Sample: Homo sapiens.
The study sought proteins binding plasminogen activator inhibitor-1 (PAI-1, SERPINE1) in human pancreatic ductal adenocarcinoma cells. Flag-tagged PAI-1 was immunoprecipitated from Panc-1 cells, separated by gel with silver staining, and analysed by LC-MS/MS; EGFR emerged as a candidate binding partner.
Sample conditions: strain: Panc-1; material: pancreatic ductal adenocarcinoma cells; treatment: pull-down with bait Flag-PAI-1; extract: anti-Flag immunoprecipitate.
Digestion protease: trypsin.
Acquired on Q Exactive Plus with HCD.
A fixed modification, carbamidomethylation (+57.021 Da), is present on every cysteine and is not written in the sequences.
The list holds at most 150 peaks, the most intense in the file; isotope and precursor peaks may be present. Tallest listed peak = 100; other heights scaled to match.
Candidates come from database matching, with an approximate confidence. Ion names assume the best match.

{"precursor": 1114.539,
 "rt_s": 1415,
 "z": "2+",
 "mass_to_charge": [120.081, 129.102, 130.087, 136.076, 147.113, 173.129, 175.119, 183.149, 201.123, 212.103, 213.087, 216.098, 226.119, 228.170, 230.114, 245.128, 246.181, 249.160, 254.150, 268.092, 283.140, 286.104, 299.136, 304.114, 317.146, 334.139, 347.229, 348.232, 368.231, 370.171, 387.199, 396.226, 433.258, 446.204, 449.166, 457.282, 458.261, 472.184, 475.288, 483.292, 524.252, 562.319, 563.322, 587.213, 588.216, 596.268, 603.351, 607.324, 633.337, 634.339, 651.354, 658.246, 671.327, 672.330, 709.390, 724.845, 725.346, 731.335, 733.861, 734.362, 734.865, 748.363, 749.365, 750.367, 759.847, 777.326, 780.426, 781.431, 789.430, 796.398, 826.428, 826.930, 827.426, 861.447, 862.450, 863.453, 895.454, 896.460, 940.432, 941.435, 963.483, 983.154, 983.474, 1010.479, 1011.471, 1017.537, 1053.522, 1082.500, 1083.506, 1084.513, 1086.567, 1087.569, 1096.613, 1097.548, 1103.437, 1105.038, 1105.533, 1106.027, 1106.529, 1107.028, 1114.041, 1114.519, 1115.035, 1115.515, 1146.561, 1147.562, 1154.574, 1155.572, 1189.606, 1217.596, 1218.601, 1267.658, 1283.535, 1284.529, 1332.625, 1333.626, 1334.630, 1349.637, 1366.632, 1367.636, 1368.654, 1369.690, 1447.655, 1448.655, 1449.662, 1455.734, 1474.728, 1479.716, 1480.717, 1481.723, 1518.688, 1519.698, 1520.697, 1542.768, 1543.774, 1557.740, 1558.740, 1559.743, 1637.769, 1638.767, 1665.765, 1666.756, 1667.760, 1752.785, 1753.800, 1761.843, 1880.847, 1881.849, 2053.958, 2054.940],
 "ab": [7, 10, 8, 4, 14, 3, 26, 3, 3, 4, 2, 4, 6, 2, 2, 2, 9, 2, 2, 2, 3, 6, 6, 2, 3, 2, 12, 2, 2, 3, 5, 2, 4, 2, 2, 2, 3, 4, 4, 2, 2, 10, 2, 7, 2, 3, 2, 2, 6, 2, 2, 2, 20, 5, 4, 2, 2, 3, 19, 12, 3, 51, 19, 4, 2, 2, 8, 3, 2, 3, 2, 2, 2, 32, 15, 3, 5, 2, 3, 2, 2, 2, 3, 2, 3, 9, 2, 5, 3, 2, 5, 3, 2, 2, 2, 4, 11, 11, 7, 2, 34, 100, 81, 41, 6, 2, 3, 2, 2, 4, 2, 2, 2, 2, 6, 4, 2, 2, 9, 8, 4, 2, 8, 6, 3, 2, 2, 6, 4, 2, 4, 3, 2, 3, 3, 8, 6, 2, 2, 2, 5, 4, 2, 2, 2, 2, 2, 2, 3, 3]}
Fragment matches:
ion	m/z
y1	147.11
y2	246.18
y3	347.23
y4	475.29
y5	562.32
y6	709.39
y7	780.43
y8	895.45
y9	1010.48
y12	1366.63
y13	1479.72
b3	433.26
b5	633.34
b6	748.36
b7	861.45
b9	1086.57
b10	1217.60
b11	1332.63
b12	1447.66
b13	1518.69
b13(2+)	759.85
b14	1665.77
b15	1752.79
b16	1880.85
y1-H2O	129.10
y1-NH3	130.09
y2-H2O	228.17
y4-H2O	457.28
y4-NH3	458.26
b6-NH3	731.34
a2	249.16
a10	1189.61
a14	1637.77
prec-H2O(2+)	1105.04
prec-NH3(2+)	1105.53
prec(2+)	1114.04
int TV-CO	173.13
int TV	201.12
int QT-H2O	212.10
int SQ	216.10
int PQ	226.12
int QT	230.11
int SQT-H2O	299.14
int SQT	317.15
int DAF	334.14
int DDAF	449.17
int PQMD	472.18
int PQMDD	587.21
int PQMDDA	658.25
imm(F)	120.08
imm(Y)	136.08
y3 isotope	348.23
y5 isotope	563.32
int PQMDD isotope	588.22
b5 isotope	634.34
b6 isotope	749.37
b6 2nd isotope	750.37
y7 isotope	781.43
b7 isotope	862.45
b7 2nd isotope	863.45
y8 isotope	896.46
b9 isotope	1087.57
prec-NH3(2+) isotope	1106.03
prec-NH3(2+) 2nd isotope	1106.53
prec-NH3(2+) 3rd isotope	1107.03
b10 isotope	1218.60
b11 isotope	1333.63
b11 2nd isotope	1334.63
y12 isotope	1367.64
b12 isotope	1448.66
b12 2nd isotope	1449.66
y13 isotope	1480.72
y13 2nd isotope	1481.72
b13 isotope	1519.70
b13 2nd isotope	1520.70
a14 isotope	1638.77
b14 isotope	1666.76
b14 2nd isotope	1667.76
b15 isotope	1753.80
b16 isotope	1881.85
What it could be:
  IYRAEDIPQMDDAFSQTVK at M+1 - 90%
PTMs: none
Elemental formula: C97H151N25O33S
Calculated mass: 2226.0627 Da
Share of listed intensity explained: 50%
Bond coverage: 14 of 18
Precursor neutral mass: 2227.063 Da (M+1 peak)